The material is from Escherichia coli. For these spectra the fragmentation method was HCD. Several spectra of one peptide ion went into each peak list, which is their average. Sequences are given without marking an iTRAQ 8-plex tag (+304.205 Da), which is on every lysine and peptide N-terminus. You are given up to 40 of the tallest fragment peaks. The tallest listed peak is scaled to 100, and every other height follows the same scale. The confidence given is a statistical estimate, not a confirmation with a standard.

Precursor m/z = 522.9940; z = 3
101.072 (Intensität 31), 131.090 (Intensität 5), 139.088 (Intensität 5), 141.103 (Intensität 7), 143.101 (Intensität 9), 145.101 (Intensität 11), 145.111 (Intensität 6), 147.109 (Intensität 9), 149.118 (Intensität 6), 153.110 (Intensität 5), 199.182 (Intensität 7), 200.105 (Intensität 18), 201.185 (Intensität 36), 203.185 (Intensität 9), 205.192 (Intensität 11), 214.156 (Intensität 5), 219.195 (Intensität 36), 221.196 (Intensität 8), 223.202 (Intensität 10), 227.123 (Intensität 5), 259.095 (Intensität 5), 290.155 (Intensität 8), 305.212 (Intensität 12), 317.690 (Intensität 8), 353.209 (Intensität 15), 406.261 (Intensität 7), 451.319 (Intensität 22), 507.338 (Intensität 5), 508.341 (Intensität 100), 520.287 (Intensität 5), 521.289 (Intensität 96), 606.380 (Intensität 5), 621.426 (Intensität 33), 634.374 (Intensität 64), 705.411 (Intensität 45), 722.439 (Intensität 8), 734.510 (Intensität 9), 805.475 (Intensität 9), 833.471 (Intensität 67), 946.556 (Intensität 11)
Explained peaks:
m/z 508.341: y2
m/z 521.289: b2
m/z 833.471: b5
m/z 634.374: b3
m/z 705.411: b4
m/z 621.426: y3
m/z 101.072: Imm-Q
m/z 451.319: y1
m/z 200.105: AQ internal
m/z 305.212: intact tag
m/z 946.556: b6
m/z 734.510: y4
m/z 805.475: a5
m/z 406.261: b1
m/z 606.380: a3
Peptide matches:
#1 TDIAQLLGK [near certain, 99%]
Modified residues: only the fixed ones
Share of listed intensity explained: 68%
Bonds covered: 8 of 8
Protein's organism: Escherichia coli
Order not fixed by the main ion series: none